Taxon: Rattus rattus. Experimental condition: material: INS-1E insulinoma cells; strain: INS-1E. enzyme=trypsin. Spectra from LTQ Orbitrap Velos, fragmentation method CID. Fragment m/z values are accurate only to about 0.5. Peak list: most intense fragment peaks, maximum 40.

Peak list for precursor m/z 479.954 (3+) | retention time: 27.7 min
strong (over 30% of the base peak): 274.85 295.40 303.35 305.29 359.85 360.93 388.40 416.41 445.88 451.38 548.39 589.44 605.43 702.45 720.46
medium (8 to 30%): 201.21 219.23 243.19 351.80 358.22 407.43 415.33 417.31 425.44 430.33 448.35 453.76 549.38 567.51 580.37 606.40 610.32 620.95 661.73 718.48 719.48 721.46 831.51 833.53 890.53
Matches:
  (itraq8)-NGLEATPK(itraq8) [98%]
Modified residues: an iTRAQ 8-plex tag on the N-terminus and an iTRAQ 8-plex tag on K8
Molecular formula: C49[13C]14H108N16[15N]2O19
Calculated monoisotopic mass: 1436.8449 Da
Intensity explained: 51%
Bonds covered: 4 of 7
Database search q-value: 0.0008
Measured neutral mass: 1436.840 Da
Order taken from the database: N1-L3, A5-T6
Fragment matches:
mz,ion
548.39,y2
274.85,y2(2+)
720.46,y4
589.44,b3
445.88,b6(2+)
359.85,b4(2+)
451.38,y1
718.48,b4
890.53,b6
425.44,y5(2+)
549.38,y2 isotope
448.35,a2
721.46,y4 isotope
831.51,y5-H2O
719.48,b4 isotope